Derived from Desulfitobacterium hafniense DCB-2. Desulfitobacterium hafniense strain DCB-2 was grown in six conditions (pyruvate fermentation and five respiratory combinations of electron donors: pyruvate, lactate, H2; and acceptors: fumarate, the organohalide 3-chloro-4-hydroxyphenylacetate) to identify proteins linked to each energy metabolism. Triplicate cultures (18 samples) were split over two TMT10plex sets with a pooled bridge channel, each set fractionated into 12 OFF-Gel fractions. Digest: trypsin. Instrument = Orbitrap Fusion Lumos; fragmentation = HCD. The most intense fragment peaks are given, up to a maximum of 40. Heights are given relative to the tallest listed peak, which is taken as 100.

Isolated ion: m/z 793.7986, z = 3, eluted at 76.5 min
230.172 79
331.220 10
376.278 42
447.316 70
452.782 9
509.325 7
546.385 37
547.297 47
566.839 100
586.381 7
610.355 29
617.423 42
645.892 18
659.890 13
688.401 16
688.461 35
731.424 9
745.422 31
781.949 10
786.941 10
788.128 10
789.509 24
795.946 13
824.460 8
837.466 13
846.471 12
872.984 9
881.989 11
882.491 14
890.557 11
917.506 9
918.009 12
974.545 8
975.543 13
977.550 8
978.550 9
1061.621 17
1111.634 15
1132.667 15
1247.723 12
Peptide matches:
* (tmt)-TTDK(tmt)LDSVGNTTAAVAK(tmt)	99%
Mods: a TMT 6/10/11-plex tag on the N-terminus, a TMT 6/10/11-plex tag on K4 and a TMT 6/10/11-plex tag on K17
Elemental formula: C94[13C]12H182N23[15N]3O34
Mass error: +4.8 ppm
Bond coverage: 15 of 16
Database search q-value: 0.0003
Organism: Desulfitobacterium hafniense
Order not fixed by the main ion series: T2-D3
Ion assignments: 376.28 -> y1, 447.32 -> y2, 546.39 -> y3, 617.42 -> y4, 688.46 -> y5, 789.51 -> y6, 890.56 -> y7, 1061.62 -> y9, 1247.72 -> y11, 331.22 -> b1, 547.30 -> b3, 452.78 -> b4++, 509.33 -> b5++, 1132.67 -> b6, 566.84 -> b6++, 610.36 -> b7++, 659.89 -> b8++, 688.40 -> b9++, 745.42 -> b10++, 795.95 -> b11++, 846.47 -> b12++, 881.99 -> b13++, 917.51 -> b14++, 786.94 -> b11-H2O++, 837.47 -> b12-H2O++, 872.98 -> b13-H2O++, 788.13 -> precursor-NH3+++, 586.38 -> int DK(tmt)L, 230.17 -> intact tag, 882.49 -> b13++ M+1, 918.01 -> b14++ M+1